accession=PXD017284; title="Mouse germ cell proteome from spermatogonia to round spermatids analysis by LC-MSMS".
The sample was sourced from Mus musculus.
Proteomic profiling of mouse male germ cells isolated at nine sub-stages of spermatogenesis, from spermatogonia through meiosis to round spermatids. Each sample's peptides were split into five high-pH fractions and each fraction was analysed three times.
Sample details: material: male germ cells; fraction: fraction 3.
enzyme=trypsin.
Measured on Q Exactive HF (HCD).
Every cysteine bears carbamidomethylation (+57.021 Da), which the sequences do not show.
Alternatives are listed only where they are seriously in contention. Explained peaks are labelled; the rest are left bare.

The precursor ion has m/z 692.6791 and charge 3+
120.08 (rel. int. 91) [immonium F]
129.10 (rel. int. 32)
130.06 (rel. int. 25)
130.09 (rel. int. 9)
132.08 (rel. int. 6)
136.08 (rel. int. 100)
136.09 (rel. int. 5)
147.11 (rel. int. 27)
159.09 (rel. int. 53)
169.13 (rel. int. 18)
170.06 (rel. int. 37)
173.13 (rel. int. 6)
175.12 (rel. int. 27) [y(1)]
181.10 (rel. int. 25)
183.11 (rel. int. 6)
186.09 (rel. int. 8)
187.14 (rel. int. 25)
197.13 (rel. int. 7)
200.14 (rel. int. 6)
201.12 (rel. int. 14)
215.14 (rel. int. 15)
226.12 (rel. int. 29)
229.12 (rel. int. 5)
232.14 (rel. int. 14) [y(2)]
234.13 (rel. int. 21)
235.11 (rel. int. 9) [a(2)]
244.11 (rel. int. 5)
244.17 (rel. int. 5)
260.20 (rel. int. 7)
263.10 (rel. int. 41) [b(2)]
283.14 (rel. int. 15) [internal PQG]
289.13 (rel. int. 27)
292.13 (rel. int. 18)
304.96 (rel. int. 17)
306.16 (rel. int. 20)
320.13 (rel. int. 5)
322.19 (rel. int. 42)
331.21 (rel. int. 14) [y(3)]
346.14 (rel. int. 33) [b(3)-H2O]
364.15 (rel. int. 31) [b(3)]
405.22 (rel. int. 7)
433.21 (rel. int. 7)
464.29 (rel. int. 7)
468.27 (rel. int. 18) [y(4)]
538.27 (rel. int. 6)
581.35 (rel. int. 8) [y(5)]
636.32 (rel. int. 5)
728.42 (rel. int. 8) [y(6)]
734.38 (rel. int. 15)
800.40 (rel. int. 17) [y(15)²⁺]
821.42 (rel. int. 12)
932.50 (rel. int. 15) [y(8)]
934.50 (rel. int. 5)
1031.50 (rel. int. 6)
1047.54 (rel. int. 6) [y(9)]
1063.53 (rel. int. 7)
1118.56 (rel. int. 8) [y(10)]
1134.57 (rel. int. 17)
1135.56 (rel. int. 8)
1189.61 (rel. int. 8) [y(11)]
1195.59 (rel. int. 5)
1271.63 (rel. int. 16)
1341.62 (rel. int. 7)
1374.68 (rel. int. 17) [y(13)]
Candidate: FDTLPQGQAADGFFLHVGR
Est. probability: 99%
PTMs: none
Molecular formula: C95H138N26O27
Matched intensity: 33%
Bonds covered: 14 of 18
Protein: Calmodulin-regulated spectrin-associated protein 1 (Camsap1, A2AHC3)